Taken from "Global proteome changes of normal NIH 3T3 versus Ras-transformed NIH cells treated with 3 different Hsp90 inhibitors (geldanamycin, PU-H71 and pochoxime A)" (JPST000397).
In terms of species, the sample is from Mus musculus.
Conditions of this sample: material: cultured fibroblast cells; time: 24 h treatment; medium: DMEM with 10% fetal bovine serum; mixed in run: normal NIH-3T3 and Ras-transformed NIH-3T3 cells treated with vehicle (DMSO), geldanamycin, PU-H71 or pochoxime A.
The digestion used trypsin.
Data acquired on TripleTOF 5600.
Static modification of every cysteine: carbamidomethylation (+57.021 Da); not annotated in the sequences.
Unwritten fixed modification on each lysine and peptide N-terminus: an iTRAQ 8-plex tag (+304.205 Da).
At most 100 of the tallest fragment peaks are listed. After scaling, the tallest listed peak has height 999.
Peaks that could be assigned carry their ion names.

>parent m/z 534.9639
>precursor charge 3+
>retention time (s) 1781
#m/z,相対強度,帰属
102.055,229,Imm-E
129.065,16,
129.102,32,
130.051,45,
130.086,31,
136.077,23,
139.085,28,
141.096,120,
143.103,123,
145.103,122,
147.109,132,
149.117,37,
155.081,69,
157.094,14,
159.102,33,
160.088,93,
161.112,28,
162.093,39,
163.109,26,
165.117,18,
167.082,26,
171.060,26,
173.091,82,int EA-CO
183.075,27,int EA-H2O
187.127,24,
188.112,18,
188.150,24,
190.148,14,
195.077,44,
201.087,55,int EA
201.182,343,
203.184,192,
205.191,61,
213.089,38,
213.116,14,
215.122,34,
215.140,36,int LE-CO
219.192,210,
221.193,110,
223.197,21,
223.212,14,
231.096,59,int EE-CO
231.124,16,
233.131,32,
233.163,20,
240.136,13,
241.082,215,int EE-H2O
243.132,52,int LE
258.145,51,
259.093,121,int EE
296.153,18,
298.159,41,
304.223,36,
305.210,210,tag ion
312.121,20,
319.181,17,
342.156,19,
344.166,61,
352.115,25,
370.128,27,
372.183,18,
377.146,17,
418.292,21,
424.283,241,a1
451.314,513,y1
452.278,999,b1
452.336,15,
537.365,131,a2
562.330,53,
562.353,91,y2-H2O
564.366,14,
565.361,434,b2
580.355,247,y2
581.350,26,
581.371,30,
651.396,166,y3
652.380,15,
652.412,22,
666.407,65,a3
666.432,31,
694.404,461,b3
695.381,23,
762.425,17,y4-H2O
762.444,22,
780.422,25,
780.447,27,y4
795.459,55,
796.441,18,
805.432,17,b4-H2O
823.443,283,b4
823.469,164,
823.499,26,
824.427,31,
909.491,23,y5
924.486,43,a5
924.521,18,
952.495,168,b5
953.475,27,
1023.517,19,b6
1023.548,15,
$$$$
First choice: FLEEEAEK
Posterior probability: 0.99
Modifications: only the fixed ones
Chemical formula: C58[13C]14H115N15[15N]2O23
Theoretical neutral mass: 1601.8762 Da
Precursor mass error: -4.0 ppm
Intensity explained: 60%
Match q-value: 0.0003
Protein: Plectin (Plec, Q9QXS1)
Protein's organism: Mus musculus
Precursor neutral mass: 1601.870 Da